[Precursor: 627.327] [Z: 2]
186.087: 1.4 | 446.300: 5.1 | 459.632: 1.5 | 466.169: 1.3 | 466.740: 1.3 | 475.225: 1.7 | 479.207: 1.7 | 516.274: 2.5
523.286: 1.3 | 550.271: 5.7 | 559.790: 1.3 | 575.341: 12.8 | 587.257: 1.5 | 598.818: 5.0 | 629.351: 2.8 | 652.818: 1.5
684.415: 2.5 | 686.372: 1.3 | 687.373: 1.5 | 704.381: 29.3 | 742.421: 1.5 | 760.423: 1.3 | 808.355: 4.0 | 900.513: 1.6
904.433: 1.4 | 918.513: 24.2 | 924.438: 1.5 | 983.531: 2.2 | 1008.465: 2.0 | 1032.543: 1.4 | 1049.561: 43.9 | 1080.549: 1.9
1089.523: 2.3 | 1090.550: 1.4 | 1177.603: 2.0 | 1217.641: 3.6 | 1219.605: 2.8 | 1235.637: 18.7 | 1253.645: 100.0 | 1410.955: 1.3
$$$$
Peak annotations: 446.300 [y4], 575.341 [y5 +E], 704.381 [y6 +E], 918.513 [y7 +K(hib)], 1049.561 [y8 +M], 598.818 [y9++ +F], 550.271 [b4], 808.355 [b6 +EE], 1008.465 [b8 +LS], 686.372 [y6-H2O], 900.513 [y7-H2O], 1032.543 [y8-NH3], 516.274 [y8-H2O++], 1089.523 [b9-H2O], 1253.645 [p], 475.225 [MK(hib)E internal]
Peptide: GFMK(hib)EELSVK, 90%
Modified residues: hydroxyisobutyrylation on K4
Monoisotopic mass: 1252.6373 Da
Bonds covered: 7 of 9
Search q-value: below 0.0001
From protein: Cystathionine beta-synthase (Cbs, Q91WT9)
Location: 392-401
Protein's organism: Mus musculus
Neutral mass: 1252.639 Da

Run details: Derived from Mus musculus. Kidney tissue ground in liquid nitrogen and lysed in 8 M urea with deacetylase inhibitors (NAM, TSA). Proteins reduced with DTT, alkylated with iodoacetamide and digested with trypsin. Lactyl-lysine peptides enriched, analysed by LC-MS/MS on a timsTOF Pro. The digestion used trypsin. Instrument: timsTOF Pro. Peaks come from MaxQuant's processed lists, in which most multiply charged fragments are given as 1+.